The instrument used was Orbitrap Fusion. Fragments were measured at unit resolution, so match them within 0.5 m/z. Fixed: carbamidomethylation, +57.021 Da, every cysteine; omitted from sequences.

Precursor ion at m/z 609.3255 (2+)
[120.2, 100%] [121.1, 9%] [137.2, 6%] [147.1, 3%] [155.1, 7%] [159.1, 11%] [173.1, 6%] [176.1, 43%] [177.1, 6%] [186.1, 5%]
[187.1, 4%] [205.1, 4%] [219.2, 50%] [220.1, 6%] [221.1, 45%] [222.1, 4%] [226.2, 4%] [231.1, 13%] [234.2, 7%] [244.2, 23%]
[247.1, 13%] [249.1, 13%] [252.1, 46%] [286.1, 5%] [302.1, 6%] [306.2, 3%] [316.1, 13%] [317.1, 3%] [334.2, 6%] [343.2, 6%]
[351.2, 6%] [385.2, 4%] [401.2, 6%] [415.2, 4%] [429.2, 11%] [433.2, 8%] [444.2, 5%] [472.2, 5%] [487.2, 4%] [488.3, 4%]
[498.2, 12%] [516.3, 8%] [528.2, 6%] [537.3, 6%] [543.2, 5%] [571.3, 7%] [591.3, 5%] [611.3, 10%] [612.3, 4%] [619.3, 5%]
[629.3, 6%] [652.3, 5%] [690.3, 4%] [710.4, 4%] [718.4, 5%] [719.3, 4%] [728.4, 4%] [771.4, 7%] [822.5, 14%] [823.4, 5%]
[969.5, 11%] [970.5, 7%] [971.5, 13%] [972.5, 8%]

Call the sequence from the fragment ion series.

A neutral mass of 1216.636 Da follows from the precursor at m/z 609.3255 with charge 2+.

y fragments, read from the C-terminus, starting with one water and one proton (19.018):
y? 155.1: +136.1 = a stretch that the mass alone does not identify
y? 252.1: +97.0 = P
y? 351.2: +99.1 = V
y? 537.3: +186.1 = W
y? 652.3: +115.0 = D
y? 822.5: +170.2 = a gap consistent with A + V, or G + L/I
y? 969.5: +147.0 = F
End of the y ladder to MH+: 248.1 = a gap consistent with F + T, or M(+15.99) + T

Result: (248.1 Da)F(170.2 Da)DWVP(136.1 Da), incomplete where a mass is shown.

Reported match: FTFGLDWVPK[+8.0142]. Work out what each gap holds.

The gap of 248.1 is FT, calculated 248.116.
The gap of 170.2 is GL, calculated 170.106.
The gap of 136.1 is K[+8.0142], calculated 136.109.
The peptide's calculated mass is 1216.637 Da.

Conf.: 0.99
Peak annotations: 155.1 (y1) | 252.1 (y2) | 351.2 (y3) | 537.3 (y4) | 652.3 (y5) | 822.5 (y7) | 969.5 (y8) | 249.1 (b2) | 137.2 (y1-H2O) | 234.2 (y2-H2O) | 334.2 (y3-NH3) | 231.1 (b2-H2O) | 221.1 (a2) | 159.1 (immonium W) | 823.4 (y7 M+1) | 970.5 (y8 M+1)